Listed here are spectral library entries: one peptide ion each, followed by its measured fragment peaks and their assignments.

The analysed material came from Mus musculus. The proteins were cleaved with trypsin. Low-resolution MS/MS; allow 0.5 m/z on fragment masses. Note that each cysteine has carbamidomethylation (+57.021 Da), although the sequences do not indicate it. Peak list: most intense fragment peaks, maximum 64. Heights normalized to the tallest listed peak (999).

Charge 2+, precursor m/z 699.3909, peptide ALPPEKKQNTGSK
m/z: 129.1 Int.: 235 = y_1-H2O,
m/z: 157.1 Int.: 123 = a_2,
m/z: 181.1 Int.: 205,
m/z: 239.1 Int.: 131,
m/z: 438.9 Int.: 141,
m/z: 448.1 Int.: 131,
m/z: 462.1 Int.: 164,
m/z: 467.5 Int.: 152,
m/z: 472.9 Int.: 198,
m/z: 484.1 Int.: 124,
m/z: 488.9 Int.: 123,
m/z: 496.9 Int.: 138,
m/z: 498.8 Int.: 141,
m/z: 507.0 Int.: 121,
m/z: 510.7 Int.: 123,
m/z: 511.9 Int.: 139,
m/z: 514.9 Int.: 141,
m/z: 518.7 Int.: 185,
m/z: 520.1 Int.: 148,
m/z: 522.0 Int.: 211,
m/z: 523.7 Int.: 130,
m/z: 525.1 Int.: 187,
m/z: 541.8 Int.: 126,
m/z: 543.2 Int.: 351,
m/z: 545.2 Int.: 173,
m/z: 551.2 Int.: 156,
m/z: 555.9 Int.: 124,
m/z: 557.5 Int.: 126,
m/z: 558.8 Int.: 380 = y_10^2,
m/z: 562.0 Int.: 142,
m/z: 563.2 Int.: 219,
m/z: 564.4 Int.: 163,
m/z: 568.9 Int.: 159,
m/z: 570.4 Int.: 274,
m/z: 571.9 Int.: 142,
m/z: 572.8 Int.: 217,
m/z: 575.1 Int.: 172,
m/z: 576.2 Int.: 150,
m/z: 584.0 Int.: 175,
m/z: 584.9 Int.: 127,
m/z: 585.9 Int.: 169,
m/z: 588.5 Int.: 161,
m/z: 589.4 Int.: 146,
m/z: 590.5 Int.: 135,
m/z: 593.9 Int.: 119,
m/z: 597.2 Int.: 140,
m/z: 598.6 Int.: 245,
m/z: 607.5 Int.: 999 = y_11^2,
m/z: 608.4 Int.: 252,
m/z: 609.7 Int.: 137,
m/z: 610.7 Int.: 137,
m/z: 611.9 Int.: 143,
m/z: 618.5 Int.: 124,
m/z: 624.4 Int.: 161,
m/z: 633.1 Int.: 118,
m/z: 635.9 Int.: 133,
m/z: 664.1 Int.: 139 = y_12^2,
m/z: 681.2 Int.: 288,
m/z: 682.2 Int.: 146,
m/z: 762.3 Int.: 129 = y_7,
m/z: 801.6 Int.: 128,
m/z: 890.5 Int.: 134 = y_8,
m/z: 1116.7 Int.: 276 = y_10,
m/z: 1213.7 Int.: 139 = y_11
Estimated probability: 98%